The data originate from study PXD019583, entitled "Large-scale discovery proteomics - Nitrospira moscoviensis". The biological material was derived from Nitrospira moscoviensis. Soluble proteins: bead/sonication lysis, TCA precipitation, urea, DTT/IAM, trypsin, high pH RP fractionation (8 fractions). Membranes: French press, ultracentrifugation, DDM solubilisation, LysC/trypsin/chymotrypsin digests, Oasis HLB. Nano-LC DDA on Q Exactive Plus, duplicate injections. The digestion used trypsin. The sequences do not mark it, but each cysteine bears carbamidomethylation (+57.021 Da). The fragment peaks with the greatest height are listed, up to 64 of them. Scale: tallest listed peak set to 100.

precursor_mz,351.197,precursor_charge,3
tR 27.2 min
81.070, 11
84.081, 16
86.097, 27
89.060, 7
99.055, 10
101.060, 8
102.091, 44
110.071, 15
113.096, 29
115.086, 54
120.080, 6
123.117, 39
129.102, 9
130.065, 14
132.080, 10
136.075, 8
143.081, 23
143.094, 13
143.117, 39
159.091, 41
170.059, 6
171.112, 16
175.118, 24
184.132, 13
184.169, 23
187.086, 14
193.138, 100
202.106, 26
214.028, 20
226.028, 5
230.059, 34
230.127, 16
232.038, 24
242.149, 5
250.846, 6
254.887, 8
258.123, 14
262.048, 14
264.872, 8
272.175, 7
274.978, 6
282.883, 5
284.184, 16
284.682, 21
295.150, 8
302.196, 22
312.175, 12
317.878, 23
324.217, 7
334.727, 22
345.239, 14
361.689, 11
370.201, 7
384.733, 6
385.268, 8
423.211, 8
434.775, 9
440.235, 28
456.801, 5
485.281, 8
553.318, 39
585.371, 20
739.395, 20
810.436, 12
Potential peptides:
#1 AAVAWIQHR - 0.99
Mods: none | Elemental formula: C48H74N16O11 | Intensity explained: 29% | Cleavages seen: 7 of 8 | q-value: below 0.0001 | Protein: Transmembrane protein (NITMOv2_1063, A0A0K2G9G3) | Residues: 28-36 | Taxon: Nitrospira moscoviensis
Fragment matches: 86.097 = imm(L/I); 110.071 = imm(H); 115.086 = a2; 143.081 = b2; 159.091 = imm(W); 175.118 = y1; 242.149 = b3; 295.150 = y2-NH3; 312.175 = y2; 361.689 = y5-NH3++; 370.201 = y5++; 423.211 = y3-NH3; 440.235 = y3; 553.318 = y4; 739.395 = y5; 810.436 = y6